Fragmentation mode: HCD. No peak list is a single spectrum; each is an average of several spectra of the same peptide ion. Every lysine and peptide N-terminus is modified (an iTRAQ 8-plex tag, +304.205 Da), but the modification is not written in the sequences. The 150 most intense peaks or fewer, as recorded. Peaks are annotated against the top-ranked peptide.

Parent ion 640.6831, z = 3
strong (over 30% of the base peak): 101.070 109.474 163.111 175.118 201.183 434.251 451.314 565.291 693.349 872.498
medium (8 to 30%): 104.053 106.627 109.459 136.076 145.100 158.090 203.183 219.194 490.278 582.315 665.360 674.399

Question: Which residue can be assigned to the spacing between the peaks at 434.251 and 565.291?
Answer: Peak-to-peak difference 131.040; matches methionine (M), residue mass 131.040.

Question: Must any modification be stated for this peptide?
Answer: The answer is no.

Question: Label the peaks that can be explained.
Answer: 101.070 = immonium Q | 104.053 = immonium M | 158.090 = y1-NH3 | 175.118 = y1 | 434.251 = b1 | 490.278 = y4 | 565.291 = b2 | 665.360 = a3 | 674.399 = y6 | 693.349 = b3 | 872.498 = y8

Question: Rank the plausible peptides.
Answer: EMQIQNPTAIMIAR (0.99)